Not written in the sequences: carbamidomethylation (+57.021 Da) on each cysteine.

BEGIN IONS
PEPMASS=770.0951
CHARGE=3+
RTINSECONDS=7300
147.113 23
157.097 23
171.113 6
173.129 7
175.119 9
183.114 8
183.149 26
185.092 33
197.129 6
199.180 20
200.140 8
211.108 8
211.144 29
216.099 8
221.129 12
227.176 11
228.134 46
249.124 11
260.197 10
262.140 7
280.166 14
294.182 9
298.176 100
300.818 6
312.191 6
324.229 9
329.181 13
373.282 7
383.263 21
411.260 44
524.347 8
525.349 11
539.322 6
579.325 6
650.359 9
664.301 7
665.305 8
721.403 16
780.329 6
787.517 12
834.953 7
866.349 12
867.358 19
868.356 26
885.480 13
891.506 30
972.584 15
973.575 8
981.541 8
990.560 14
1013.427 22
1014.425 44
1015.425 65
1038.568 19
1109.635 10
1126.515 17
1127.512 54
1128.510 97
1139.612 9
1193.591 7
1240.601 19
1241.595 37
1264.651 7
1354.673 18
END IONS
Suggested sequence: INTPLTTSSGNLHGQPVAFLLK
Conf.: 0.90
Elemental formula: C104H170N28O31
Calculated monoisotopic mass: 2307.2587 Da
Precursor mass error: +2.1 ppm
Backbone bonds with an ion: 10 of 21
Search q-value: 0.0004
From protein: Arginase-1 (Arg1, P07824)
Protein positions: 129-150
Peptide ends: one end was not made by the enzyme
Peak assignments: b2 (228.134) | y1 (147.113) | y9 (972.584) | y19++ (990.560) | b3 (329.181) | y17++ (885.480) | y7 (787.517) | y10 (1109.635) | y2 (260.197) | a2 (200.140) | y19-H2O++ (981.541) | b2-NH3 (211.108) | y16++ (834.953) | y3 (373.282) | b5 (539.322)

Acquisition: Species sampled: Rattus norvegicus. Sample conditions: strain: Sprague-Dawley; material: liver; treatment: none (standard diet alone); dose: 0 mg/kg body weight; medium: standard diet; time: 12 weeks. Peptides were generated by digestion with trypsin. Mass spectrometer Q Exactive, fragmentation HCD.